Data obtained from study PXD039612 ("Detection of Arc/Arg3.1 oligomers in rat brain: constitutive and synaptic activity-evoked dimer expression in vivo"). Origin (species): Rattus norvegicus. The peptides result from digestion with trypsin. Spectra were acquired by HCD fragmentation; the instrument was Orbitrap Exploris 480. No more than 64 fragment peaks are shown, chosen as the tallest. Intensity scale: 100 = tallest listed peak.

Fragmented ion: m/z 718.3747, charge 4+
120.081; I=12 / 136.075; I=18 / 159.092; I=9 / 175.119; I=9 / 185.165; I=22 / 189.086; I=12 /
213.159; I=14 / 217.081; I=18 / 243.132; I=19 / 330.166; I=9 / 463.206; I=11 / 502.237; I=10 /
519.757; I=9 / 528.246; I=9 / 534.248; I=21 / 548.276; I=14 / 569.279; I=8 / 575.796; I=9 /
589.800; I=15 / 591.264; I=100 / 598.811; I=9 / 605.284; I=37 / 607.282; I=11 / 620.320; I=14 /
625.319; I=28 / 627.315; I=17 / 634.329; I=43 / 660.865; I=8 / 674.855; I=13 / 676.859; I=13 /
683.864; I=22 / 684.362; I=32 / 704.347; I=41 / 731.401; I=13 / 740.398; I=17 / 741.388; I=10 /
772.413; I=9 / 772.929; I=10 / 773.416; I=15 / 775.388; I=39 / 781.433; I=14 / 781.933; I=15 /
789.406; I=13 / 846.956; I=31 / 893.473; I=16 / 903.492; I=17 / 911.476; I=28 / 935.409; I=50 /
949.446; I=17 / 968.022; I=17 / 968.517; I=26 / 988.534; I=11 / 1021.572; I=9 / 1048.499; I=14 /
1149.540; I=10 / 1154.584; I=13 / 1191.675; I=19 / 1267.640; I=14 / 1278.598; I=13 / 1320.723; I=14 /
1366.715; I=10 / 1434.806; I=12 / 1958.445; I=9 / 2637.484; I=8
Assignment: IVGC(+71.04)THITAQTAVLIETLC(+57.02)ALGAQC(+57.02)R
Assignment confidence: moderate, 70%
Alternative assignments: nothing close
Fragment matches: 175.119 is y1, 185.165 is a2, 213.159 is b2, 243.132 is int(IE), 463.206 is y3, 534.248 is y4, 548.276 is b10²⁺, 589.800 is b11-H2O²⁺, 591.264 is y5, 598.811 is b11²⁺, 625.319 is b12-H2O²⁺, 634.329 is b12²⁺, 674.855 is b13-H2O²⁺, 683.864 is b13²⁺, 684.362 is b13²⁺ 13C, 704.347 is y6, 731.401 is b14-H2O²⁺, 740.398 is b14²⁺, 775.388 is y7, 903.492 is b17-NH3²⁺, 935.409 is y8, 968.517 is b18²⁺, 1048.499 is y9, 1149.540 is y10, 1154.584 is y21-H2O²⁺, 1267.640 is b12, 1278.598 is y11, 1366.715 is b13